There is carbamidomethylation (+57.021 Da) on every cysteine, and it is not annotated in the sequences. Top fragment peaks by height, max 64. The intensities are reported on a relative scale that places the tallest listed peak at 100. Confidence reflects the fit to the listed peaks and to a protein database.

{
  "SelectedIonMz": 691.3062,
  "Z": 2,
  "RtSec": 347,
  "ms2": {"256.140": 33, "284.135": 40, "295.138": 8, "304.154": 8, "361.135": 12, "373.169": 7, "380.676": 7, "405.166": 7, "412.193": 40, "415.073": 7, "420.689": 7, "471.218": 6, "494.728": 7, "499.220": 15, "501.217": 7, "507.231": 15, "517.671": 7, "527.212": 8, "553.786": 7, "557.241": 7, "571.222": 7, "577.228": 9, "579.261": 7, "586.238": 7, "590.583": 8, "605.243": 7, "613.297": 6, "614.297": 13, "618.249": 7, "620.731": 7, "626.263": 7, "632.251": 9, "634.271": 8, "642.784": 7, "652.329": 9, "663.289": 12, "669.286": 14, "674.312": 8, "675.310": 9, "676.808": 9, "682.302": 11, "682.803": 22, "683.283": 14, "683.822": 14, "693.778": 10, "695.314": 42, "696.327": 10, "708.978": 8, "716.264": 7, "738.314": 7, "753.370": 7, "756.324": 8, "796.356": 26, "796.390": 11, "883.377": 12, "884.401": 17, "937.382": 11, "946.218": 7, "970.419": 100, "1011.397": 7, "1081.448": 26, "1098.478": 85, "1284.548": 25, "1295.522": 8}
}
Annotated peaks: a(2) at 256.14, b(2) at 284.14, y(3)-NH3 at 304.15, b(3) at 412.19, b(4) at 499.22, y(5) at 507.23, y(12)-NH3²⁺ at 634.27, y(12)²⁺ at 642.78, b(6)-H2O at 669.29, parent-H2O²⁺ at 682.30, parent-NH3²⁺ at 682.80, y(7) at 695.31, b(7)-H2O at 756.32, y(8) at 796.36, y(9) at 883.38, y(10) at 970.42, y(11)-NH3 at 1081.45, y(11) at 1098.48, y(12) at 1284.55
Potential peptides:
1) PWQSSTSTGESSK, 99%
Modifications: none
Intensity explained: 59%
Bond coverage: 7 of 12
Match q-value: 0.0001
Precursor neutral mass: 1380.598 Da
Order not shown by the fragments: S7-T8, G9-K13

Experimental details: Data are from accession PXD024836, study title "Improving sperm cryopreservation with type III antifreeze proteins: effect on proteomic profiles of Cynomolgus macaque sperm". Sample conditions: organism: Macaca fascicularis; material: sperm. The enzyme used for digestion was trypsin. Acquisition was done on timsTOF Pro.